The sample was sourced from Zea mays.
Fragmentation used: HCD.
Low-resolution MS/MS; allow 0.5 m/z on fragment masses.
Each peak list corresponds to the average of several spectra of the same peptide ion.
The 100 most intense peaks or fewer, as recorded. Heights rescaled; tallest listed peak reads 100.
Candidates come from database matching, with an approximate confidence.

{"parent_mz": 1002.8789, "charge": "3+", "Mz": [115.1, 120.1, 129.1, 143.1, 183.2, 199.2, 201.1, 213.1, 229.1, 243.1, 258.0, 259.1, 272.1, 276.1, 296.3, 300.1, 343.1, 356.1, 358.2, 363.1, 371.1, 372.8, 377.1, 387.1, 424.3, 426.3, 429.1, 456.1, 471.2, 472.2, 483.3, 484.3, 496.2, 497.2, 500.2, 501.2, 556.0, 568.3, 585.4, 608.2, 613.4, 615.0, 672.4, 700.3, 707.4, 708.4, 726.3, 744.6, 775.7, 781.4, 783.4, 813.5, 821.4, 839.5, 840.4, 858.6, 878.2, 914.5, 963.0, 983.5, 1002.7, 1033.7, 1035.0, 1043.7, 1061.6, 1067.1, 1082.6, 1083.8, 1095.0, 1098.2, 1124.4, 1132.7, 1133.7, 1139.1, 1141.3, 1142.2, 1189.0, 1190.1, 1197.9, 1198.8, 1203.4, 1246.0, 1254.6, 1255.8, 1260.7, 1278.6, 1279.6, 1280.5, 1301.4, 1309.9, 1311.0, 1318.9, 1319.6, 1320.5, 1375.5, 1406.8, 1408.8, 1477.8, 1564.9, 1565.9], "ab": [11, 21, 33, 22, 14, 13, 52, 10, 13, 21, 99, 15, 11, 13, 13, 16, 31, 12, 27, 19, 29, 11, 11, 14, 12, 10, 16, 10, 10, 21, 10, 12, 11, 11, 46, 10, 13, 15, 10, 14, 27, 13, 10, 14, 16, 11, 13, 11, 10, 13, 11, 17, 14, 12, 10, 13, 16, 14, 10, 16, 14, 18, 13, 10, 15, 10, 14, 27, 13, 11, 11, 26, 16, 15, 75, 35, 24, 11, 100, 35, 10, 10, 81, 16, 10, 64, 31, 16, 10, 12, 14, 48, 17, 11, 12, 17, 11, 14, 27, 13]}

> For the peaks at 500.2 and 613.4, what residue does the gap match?
Observed 113.2, residue mass 113.1, matched to leucine or isoleucine (L/I).

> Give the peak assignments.
y2 at 276.1, y3 at 363.1, y5 at 608.2, y6 at 707.4, y8 at 983.5, y9 at 1082.6, y11 at 1278.6, y12 at 1406.8, y13 at 1477.8, y14^2 at 783.4, y15^2 at 839.5, y18^2 at 1033.7, y20^2 at 1141.3, y21^2 at 1197.9, y22^2 at 1254.6, y23^2 at 1318.9, y24^2 at 1375.5, b2 at 143.1, b3 at 258.0, b4 at 371.1, b5 at 500.2, b6 at 613.4, b7 at 726.3, b18^2 at 963.0, y1-18 at 129.1, a2 at 115.1, a4 at 343.1, a5 at 472.2, imm(F) at 120.1, b5+i at 501.2, y11+i at 1279.6

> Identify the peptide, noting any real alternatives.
{"AADIEILNTFQLLSAKPVVYLVNMSEK": "confident"}

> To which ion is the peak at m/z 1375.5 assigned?
m/z 1375.5 = y24^2; the last 24 residues (IEILNTFQLLSAKPVVYLVNMSEK), charge 2+.

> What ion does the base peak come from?
The peak at m/z 1197.9 is the ion y21^2, which here means the last 21 residues (LNTFQLLSAKPVVYLVNMSEK), charge 2+.